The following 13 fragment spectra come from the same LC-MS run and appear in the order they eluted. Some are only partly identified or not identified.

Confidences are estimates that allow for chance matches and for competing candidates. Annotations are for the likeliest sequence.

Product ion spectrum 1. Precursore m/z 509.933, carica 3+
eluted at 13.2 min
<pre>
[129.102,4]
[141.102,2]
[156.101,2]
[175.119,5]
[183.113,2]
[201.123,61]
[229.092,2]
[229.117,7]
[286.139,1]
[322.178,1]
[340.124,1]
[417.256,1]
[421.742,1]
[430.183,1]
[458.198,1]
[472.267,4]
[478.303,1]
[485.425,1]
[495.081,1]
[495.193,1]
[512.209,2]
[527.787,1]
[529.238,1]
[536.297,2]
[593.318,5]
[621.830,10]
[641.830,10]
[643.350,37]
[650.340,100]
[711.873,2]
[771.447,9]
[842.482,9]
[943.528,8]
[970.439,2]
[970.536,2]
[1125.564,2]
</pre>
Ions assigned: [(175.12, "y1"), (201.12, "a2"), (229.09, "GGN internal"), (229.12, "b2"), (286.14, "b3"), (322.18, "y5++"), (417.26, "y3"), (421.74, "y7++"), (472.27, "y8++"), (527.79, "y9-NH3++"), (536.30, "y9++"), (593.32, "y10++"), (621.83, "y11++"), (641.83, "y12-NH3++"), (643.35, "y5"), (650.34, "y12++"), (771.45, "y6"), (842.48, "y7"), (943.53, "y8")]
Assignment: DLGGNQTAKPENKR
Conf.: confident, 99%
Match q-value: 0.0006

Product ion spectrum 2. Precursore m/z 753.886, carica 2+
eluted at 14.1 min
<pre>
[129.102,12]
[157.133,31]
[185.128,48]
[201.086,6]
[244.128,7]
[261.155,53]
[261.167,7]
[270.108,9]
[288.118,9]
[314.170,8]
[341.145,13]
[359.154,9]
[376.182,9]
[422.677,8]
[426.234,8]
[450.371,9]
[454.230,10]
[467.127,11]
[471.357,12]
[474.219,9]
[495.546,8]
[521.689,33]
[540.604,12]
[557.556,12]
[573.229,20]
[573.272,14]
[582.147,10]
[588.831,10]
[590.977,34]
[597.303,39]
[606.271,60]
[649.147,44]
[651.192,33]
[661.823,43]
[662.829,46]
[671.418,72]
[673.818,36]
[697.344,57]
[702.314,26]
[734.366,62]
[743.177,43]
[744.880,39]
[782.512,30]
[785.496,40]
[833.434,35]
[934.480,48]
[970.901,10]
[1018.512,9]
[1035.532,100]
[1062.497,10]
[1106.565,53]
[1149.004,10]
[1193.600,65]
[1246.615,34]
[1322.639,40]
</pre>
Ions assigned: [(129.10, "y1-H2O"), (157.13, "a2"), (185.13, "b2"), (201.09, "AE internal"), (244.13, "y2-NH3"), (261.16, "y2"), (270.11, "AES-H2O internal"), (288.12, "AES internal"), (314.17, "b3"), (359.15, "y3-NH3"), (376.18, "y3"), (454.23, "b5-H2O"), (474.22, "KTED internal"), (597.30, "y11++"), (606.27, "y5"), (661.82, "y12++"), (697.34, "y13++"), (734.37, "y6"), (744.88, "precursor-H2O++"), (833.43, "y7"), (934.48, "y8"), (1018.51, "y9-NH3"), (1035.53, "y9"), (1106.57, "y10"), (1193.60, "y11"), (1246.62, "b12"), (1322.64, "y12")]
Assignment: IAESATTVKTEDNK
Conf.: confident, 99%
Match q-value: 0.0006

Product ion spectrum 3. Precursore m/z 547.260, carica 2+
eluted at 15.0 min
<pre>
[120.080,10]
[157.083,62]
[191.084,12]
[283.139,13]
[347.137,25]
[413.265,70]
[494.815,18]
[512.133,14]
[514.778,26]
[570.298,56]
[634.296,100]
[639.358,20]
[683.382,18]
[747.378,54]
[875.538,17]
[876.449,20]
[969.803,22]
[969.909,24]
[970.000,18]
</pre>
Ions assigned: [(191.08, "a2"), (283.14, "b3-CH4SO"), (347.14, "b3"), (570.30, "y6-CH4SO"), (634.30, "y6"), (683.38, "y7-CH4SO"), (747.38, "y7")]
Assignment: M(ox)AQISAGM(ox)PR
Conf.: possible, 60%

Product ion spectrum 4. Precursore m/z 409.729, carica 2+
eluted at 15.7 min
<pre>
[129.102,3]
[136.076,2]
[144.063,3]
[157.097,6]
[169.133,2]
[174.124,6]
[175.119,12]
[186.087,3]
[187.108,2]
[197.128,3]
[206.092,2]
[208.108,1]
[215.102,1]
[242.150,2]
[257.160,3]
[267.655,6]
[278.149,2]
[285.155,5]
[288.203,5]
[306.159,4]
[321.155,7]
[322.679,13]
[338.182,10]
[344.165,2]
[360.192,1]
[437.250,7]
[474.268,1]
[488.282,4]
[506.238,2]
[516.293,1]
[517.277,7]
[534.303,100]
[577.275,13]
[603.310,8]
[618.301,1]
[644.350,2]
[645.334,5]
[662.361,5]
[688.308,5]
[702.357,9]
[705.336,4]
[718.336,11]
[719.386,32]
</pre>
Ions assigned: [(129.10, "a2"), (136.08, "Imm-Y"), (157.10, "b2"), (169.13, "PV-CO internal"), (175.12, "y1"), (186.09, "GQ internal"), (197.13, "PV internal"), (257.16, "a3"), (267.66, "y4++"), (285.16, "b3"), (321.16, "y2-NH3"), (338.18, "y2"), (360.19, "y6++"), (437.25, "y3"), (516.29, "y4-H2O"), (517.28, "y4-NH3"), (534.30, "y4"), (645.33, "y5-NH3"), (662.36, "y5"), (702.36, "y6-NH3"), (719.39, "y6")]
Assignment: VGQPVYR
Conf.: confident, 99%
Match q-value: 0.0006

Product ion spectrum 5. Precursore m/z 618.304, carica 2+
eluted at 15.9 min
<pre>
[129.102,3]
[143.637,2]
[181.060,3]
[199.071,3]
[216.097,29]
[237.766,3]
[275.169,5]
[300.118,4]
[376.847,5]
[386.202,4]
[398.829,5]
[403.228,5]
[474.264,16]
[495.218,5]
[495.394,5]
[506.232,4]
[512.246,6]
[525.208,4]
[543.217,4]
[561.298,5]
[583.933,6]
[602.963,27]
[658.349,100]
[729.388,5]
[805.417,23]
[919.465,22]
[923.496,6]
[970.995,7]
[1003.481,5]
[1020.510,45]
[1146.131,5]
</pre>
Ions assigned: [(129.10, "y1-H2O"), (199.07, "b2-NH3"), (216.10, "b2"), (275.17, "y2"), (300.12, "b3-NH3"), (386.20, "y3-NH3"), (403.23, "y3"), (474.26, "y4"), (512.25, "PSAQQ internal"), (561.30, "y5"), (658.35, "y6"), (805.42, "y7"), (919.47, "y8"), (1003.48, "y9-NH3"), (1020.51, "y9")]
Assignment: SQTNFPSAQQK
Conf.: confident, 99%
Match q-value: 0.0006

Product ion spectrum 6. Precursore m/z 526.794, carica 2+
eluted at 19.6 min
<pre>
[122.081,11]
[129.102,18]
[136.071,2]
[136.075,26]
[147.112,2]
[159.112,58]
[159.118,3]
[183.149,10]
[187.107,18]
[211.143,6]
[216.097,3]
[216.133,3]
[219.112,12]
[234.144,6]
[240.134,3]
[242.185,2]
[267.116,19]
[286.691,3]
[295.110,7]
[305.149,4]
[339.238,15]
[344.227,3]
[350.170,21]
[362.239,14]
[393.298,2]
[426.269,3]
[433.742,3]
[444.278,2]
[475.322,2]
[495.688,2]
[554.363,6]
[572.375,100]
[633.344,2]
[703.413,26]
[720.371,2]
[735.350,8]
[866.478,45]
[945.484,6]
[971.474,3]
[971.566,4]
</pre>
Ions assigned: [(129.10, "y1-H2O"), (136.08, "Imm-Y"), (147.11, "y1"), (159.11, "a2"), (183.15, "PI-CO internal"), (187.11, "b2"), (211.14, "PI internal"), (216.13, "y2-H2O"), (234.14, "y2"), (242.19, "IK internal"), (267.12, "YM-CO internal"), (286.69, "y5++"), (295.11, "YM internal"), (339.24, "PIK internal"), (344.23, "y3-H2O"), (350.17, "b3"), (362.24, "y3"), (426.27, "PIKS internal"), (433.74, "y7++"), (475.32, "y4"), (554.36, "y5-H2O"), (572.38, "y5"), (703.41, "y6"), (866.48, "y7")]
Assignment: SVYMPIKSK
Conf.: confident, 99%
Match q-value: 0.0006

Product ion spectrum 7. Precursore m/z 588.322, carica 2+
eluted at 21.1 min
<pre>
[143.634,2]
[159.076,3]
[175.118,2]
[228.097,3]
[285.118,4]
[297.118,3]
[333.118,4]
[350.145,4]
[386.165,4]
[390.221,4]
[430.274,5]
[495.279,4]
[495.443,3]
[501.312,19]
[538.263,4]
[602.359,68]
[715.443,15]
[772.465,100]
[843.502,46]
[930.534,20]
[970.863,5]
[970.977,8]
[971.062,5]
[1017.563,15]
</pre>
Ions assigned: [(159.08, "b2"), (175.12, "y1"), (228.10, "b3-H2O"), (386.17, "b5-H2O"), (430.27, "y4"), (501.31, "y5"), (602.36, "y6"), (715.44, "y7"), (772.47, "y8"), (843.50, "y9"), (930.53, "y10"), (1017.56, "y11")]
Assignment: GTSSAGLTAAAIR
Conf.: confident, 99%
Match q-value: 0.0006

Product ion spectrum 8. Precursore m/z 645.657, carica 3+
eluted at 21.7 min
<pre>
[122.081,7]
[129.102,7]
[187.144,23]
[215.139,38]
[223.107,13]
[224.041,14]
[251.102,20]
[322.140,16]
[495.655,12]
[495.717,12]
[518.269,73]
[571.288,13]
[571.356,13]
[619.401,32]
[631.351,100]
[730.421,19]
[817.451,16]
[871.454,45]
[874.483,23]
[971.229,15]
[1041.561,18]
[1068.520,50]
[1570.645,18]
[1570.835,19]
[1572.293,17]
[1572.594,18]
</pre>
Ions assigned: [(187.14, "a2"), (215.14, "b2"), (518.27, "y4"), (631.35, "y5"), (730.42, "y6"), (817.45, "y7"), (874.48, "y8")]
Assignment: TLAVTM(ox)QGENGSVLSQQR
Conf.: probable, 90%
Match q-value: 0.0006

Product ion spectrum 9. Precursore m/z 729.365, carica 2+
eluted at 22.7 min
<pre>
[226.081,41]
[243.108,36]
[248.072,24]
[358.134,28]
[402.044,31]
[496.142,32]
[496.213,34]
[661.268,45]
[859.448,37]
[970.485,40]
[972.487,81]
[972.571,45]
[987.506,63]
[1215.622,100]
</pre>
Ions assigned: [(226.08, "b2-NH3"), (243.11, "b2"), (358.13, "b3"), (859.45, "y7"), (970.49, "y8-NH3"), (987.51, "y8"), (1215.62, "y10")]
Assignment: NQDIQELNNLEK
Conf.: probable, 90%
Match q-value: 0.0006

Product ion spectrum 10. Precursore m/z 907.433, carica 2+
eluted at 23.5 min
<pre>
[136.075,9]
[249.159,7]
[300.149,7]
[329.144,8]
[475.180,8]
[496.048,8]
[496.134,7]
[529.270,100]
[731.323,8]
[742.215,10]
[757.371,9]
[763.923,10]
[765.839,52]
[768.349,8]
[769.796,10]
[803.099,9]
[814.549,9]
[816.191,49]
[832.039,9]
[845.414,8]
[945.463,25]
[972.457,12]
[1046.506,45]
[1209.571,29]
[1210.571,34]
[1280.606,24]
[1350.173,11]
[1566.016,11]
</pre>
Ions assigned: [(136.08, "Imm-Y"), (249.16, "a2"), (329.14, "QEA internal"), (529.27, "y4"), (731.32, "y6"), (768.35, "b6"), (945.46, "y8"), (1046.51, "y9"), (1209.57, "y10"), (1210.57, "y10 iso1"), (1280.61, "y11")]
Assignment: YIQEAYTTLSDPQER
Conf.: probable, 90%
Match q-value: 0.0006

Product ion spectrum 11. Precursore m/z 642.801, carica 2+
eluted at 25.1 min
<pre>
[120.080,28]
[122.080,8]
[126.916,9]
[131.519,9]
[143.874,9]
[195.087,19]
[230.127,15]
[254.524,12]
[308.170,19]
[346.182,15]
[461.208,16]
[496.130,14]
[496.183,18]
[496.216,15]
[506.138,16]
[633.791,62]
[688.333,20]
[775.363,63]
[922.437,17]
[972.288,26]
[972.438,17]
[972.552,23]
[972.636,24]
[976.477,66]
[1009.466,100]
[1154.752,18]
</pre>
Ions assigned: [(120.08, "Imm-F"), (346.18, "y3"), (461.21, "y4"), (633.79, "precursor-H2O++"), (688.33, "y6"), (775.36, "y7"), (922.44, "y8"), (1009.47, "y9")]
Assignment: QFSFSNIDNGR
Conf.: confident, 99%
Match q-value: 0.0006

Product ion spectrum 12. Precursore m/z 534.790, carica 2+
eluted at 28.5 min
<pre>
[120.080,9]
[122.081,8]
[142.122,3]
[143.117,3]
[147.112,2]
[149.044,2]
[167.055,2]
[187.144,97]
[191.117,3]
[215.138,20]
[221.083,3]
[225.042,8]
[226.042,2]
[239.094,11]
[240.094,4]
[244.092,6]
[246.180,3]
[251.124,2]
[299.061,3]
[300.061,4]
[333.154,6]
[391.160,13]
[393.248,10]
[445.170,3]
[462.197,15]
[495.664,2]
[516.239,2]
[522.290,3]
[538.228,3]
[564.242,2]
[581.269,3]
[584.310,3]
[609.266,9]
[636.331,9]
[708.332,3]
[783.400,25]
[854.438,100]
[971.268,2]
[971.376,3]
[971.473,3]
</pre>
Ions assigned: [(120.08, "Imm-F"), (147.11, "y1"), (187.14, "a2"), (215.14, "b2"), (244.09, "NE internal"), (246.18, "y2"), (333.15, "AFN internal"), (391.16, "FNE internal"), (393.25, "y3"), (462.20, "AFNE internal"), (522.29, "y4"), (538.23, "FNEF internal"), (636.33, "y5"), (783.40, "y6"), (854.44, "y7")]
Assignment: TIAFNEFVK
Conf.: confident, 99%
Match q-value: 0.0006

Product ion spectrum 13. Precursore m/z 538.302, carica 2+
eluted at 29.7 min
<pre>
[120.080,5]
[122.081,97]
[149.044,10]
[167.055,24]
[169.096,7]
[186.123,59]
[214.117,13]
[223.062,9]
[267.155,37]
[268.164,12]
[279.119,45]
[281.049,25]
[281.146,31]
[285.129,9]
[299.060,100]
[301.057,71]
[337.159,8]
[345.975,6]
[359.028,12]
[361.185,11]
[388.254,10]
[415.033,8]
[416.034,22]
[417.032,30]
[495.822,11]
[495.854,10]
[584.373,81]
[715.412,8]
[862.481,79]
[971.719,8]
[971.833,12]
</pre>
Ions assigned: [(120.08, "Imm-F"), (186.12, "a2"), (214.12, "b2"), (268.16, "PVA internal"), (361.19, "b3"), (388.25, "y4"), (584.37, "y6"), (715.41, "y7"), (862.48, "y8")]
Assignment: NVFMPVALGK
Conf.: probable, 90%
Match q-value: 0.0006

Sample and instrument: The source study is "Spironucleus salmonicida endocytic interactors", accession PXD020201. Sampled organism(s): Spironucleus salmonicida. Conditions of this sample: extract: native anti-HA co-immunoprecipitation eluate. For digestion, trypsin was used. Spectra were acquired on Orbitrap Fusion Lumos.